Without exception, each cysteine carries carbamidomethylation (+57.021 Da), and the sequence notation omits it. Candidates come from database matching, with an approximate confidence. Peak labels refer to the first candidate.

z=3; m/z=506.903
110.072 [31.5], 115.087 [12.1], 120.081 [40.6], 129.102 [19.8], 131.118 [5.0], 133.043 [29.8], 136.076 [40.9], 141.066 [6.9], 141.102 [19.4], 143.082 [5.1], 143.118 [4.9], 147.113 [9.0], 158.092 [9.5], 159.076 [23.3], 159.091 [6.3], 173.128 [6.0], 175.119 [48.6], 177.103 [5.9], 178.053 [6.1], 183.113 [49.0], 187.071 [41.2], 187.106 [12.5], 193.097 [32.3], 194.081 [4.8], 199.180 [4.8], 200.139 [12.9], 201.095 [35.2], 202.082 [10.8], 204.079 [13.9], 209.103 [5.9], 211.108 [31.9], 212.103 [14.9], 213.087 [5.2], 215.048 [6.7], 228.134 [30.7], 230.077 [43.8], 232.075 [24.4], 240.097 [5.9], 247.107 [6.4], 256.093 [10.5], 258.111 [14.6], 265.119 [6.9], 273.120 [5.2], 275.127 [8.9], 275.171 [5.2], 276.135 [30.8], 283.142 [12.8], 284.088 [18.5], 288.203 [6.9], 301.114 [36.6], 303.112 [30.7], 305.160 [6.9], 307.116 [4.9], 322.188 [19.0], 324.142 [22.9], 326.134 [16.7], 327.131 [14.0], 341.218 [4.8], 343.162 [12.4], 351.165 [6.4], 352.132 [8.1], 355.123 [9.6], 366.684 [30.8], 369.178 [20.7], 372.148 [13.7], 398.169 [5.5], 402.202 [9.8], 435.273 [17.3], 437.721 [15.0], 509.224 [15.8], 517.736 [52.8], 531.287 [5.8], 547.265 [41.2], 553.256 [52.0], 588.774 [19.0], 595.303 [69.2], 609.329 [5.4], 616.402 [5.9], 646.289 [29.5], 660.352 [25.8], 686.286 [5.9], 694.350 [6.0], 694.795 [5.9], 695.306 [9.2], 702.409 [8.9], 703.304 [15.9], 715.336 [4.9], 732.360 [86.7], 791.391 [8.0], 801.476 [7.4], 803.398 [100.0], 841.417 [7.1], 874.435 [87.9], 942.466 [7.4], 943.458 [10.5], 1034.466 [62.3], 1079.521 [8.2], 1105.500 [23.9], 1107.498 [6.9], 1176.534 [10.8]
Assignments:
| m/z | ion |
|---|---|
| 175.119 | y1 |
| 322.188 | y2 |
| 435.273 | y3 |
| 595.303 | y4 |
| 732.360 | y5 |
| 366.684 | y5(2+) |
| 803.398 | y6 |
| 402.202 | y6(2+) |
| 874.435 | y7 |
| 437.721 | y7(2+) |
| 1034.466 | y8 |
| 517.736 | y8(2+) |
| 1105.500 | y9 |
| 553.256 | y9(2+) |
| 1176.534 | y10 |
| 588.774 | y10(2+) |
| 646.289 | y11(2+) |
| 703.304 | y12(2+) |
| 228.134 | b2 |
| 343.162 | b3 |
| 158.092 | y1-17 |
| 305.160 | y2-17 |
| 715.336 | y5-17 |
| 509.224 | y8-17(2+) |
| 694.795 | y12-17(2+) |
| 211.108 | b2-17 |
| 326.134 | b3-17 |
| 200.139 | a2 |
| 115.087 | int AA-28 |
| 143.082 | int AA |
| 159.076 | int DA-28 |
| 187.071 | int DA |
| 202.082 | int ND-28 |
| 204.079 | int AC-28 |
| 209.103 | int AH |
| 230.077 | int ND |
| 232.075 | int AC |
| 301.114 | int NDA |
| 303.112 | int AAC |
| 372.148 | int NDAA |
| 110.072 | imm H |
| 120.081 | imm F |
| 133.043 | imm C(cam) |
Candidate: LNDAACAAHCLFR (confident, 99%)
Mods: only the fixed ones | Molecular formula: C63H99N21O19S2 | Monoisotopic mass: 1517.6868 Da | Bonds covered: 12 of 12 | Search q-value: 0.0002

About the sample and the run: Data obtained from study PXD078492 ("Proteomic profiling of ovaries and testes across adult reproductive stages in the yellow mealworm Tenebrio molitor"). Sample from Tenebrio molitor. Recorded for this sample: material: ovary; time: 1 days post-eclosion. Proteins were digested with trypsin. How were the spectra acquired? On Q Exactive HF, using HCD.